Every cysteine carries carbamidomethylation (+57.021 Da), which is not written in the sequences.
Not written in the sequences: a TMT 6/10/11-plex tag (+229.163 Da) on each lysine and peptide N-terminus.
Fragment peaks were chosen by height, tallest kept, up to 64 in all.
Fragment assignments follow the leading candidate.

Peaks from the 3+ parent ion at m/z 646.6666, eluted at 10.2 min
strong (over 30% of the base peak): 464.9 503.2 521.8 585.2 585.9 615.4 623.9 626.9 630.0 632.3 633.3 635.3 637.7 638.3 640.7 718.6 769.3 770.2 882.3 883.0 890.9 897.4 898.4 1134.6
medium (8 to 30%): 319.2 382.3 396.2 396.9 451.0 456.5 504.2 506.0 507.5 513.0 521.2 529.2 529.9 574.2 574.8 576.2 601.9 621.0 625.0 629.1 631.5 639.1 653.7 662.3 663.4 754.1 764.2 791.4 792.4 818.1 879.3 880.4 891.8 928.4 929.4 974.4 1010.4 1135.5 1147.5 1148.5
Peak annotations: y4 = 503.2, y5 = 632.3, y6 = 769.3, y7 = 897.4, y8 = 1010.4, y8++ = 506.0, y9 = 1147.5, y9++ = 574.2, b3 = 662.3, b4 = 791.4, b4++ = 396.2, b5 = 928.4, b5++ = 464.9, b6++ = 521.2, b7++ = 585.2, b8++ = 653.7, b9++ = 718.6, b10++ = 754.1, b11++ = 818.1, b12++ = 882.3, b7-H2O++ = 576.2, precursor-H2O+++ = 640.7, y4 isotope = 504.2, y6 isotope = 770.2, b4 isotope = 792.4, y9 isotope = 1148.5
Peptide: RFEEHLQHEAQER - secure, 99%
Matched intensity: 46% | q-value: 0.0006 | Protein: Universal stress protein UP12 (uspG, P39177) | Organism: Escherichia coli | Neutral mass: 1936.978 Da

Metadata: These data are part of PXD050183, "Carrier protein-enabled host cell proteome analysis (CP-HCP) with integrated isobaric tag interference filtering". The sample originates from Escherichia coli. The sample was digested using trypsin. Recorded with CID fragmentation (instrument: Orbitrap Fusion). Fragment m/z values are accurate only to about 0.5.